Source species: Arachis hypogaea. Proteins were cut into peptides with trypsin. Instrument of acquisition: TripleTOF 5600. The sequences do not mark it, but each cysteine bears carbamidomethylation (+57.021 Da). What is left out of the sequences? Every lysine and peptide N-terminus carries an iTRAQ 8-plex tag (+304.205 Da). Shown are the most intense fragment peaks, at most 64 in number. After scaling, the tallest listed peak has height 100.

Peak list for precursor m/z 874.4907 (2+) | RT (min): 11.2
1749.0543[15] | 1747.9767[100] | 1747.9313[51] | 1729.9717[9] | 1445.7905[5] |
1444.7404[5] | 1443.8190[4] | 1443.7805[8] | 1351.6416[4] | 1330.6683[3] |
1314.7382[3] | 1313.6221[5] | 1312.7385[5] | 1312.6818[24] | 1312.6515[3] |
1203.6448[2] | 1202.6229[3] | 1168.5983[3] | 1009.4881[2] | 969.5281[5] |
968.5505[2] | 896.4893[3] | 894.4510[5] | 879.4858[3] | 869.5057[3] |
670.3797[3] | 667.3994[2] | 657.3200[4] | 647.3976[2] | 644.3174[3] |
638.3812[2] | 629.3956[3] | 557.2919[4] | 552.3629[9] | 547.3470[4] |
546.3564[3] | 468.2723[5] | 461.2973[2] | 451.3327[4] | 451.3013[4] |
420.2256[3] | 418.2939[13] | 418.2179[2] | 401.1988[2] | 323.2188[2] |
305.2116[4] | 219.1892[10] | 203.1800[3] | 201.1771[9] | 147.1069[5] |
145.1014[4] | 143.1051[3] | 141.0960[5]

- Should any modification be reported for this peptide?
  Modifications to report: none.

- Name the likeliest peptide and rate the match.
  {"IQTMTTTDTK": "99%"}

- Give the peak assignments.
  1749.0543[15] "none" | 1747.9767[100] "none" | 1747.9313[51] "none" | 1729.9717[9] "none" | 1445.7905[5] "none" |
1444.7404[5] "none" | 1443.8190[4] "none" | 1443.7805[8] "none" | 1351.6416[4] "none" | 1330.6683[3] "y9" |
1314.7382[3] "none" | 1313.6221[5] "none" | 1312.7385[5] "none" | 1312.6818[24] "y9-H2O" | 1312.6515[3] "none" |
1203.6448[2] "none" | 1202.6229[3] "y8" | 1168.5983[3] "none" | 1009.4881[2] "none" | 969.5281[5] "none" |
968.5505[2] "none" | 896.4893[3] "none" | 894.4510[5] "none" | 879.4858[3] "b5" | 869.5057[3] "none" |
670.3797[3] "none" | 667.3994[2] "y3" | 657.3200[4] "y9-NH3++" | 647.3976[2] "b3" | 644.3174[3] "none" |
638.3812[2] "none" | 629.3956[3] "b3-H2O" | 557.2919[4] "none" | 552.3629[9] "y2" | 547.3470[4] "none" |
546.3564[3] "b2" | 468.2723[5] "none" | 461.2973[2] "none" | 451.3327[4] "none" | 451.3013[4] "none" |
420.2256[3] "none" | 418.2939[13] "b1" | 418.2179[2] "none" | 401.1988[2] "none" | 323.2188[2] "none" |
305.2116[4] "cleaved tag" | 219.1892[10] "none" | 203.1800[3] "none" | 201.1771[9] "none" | 147.1069[5] "none" |
145.1014[4] "none" | 143.1051[3] "none" | 141.0960[5] "none"

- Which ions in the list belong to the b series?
  b1, b2, b3 and b5.

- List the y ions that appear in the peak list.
  y2, y3, y8 and y9.

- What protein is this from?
  4-hydroxy-3-methylbut-2-en-1-yl diphosphate synthase (ferredoxin), chloroplastic (Ahy_A08g039301, A0A445BVW2), residues 177 to 186 (not unique: other genes encoding it, 3).